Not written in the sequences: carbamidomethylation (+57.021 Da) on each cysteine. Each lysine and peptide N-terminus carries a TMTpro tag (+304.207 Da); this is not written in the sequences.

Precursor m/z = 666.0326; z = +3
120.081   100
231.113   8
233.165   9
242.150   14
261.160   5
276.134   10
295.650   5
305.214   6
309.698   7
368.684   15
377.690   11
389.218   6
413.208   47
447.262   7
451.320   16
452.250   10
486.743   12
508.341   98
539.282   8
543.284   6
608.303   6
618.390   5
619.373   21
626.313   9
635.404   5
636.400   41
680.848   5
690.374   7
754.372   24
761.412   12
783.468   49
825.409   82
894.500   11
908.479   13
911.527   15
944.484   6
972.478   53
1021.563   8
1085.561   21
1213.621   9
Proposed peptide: M[Oxidation]SSQAFLQFQGK
Match confidence: firm
Mods: oxidation on M1 | Formula: C77[13C]14H144N18[15N]4O25S | Calculated monoisotopic mass: 1995.0745 Da | Mass error: +0.7 ppm | Explained intensity: 84% | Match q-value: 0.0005 | Protein: Ral GTPase-activating protein subunit alpha-1 (Ralgapa1, Q6GYP7) | Taxon: Mus musculus | Precursor neutral mass: 1995.076 Da | Order not fixed by the main ion series: none
Annotation:
mz,ion
120.081,F immonium
508.341,y2
825.409,b5
972.478,b6
783.468,y4
636.400,y3
754.372,b4
619.373,y3-NH3
1085.561,b7
451.320,y1
911.527,y5
242.150,internal LQ
908.479,b6-CH4SO
761.412,b5-CH4SO
894.500,y5-NH3
276.134,internal QF
452.250,b1
626.313,b3
1213.621,b8
233.165,internal FL-CO
539.282,b2
1021.563,b7-CH4SO
690.374,b4-CH4SO
608.303,b3-H2O
944.484,a6
305.214,cleaved tag
389.218,internal FLQ
261.160,internal FL
618.390,y3-H2O

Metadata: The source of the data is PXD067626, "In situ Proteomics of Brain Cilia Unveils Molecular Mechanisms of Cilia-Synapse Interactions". The material is from Mus musculus. The sample: extract: streptavidin-enriched biotinylated proteins; fraction: fraction 10. The enzyme used for digestion was trypsin. Peptide fragmentation: HCD.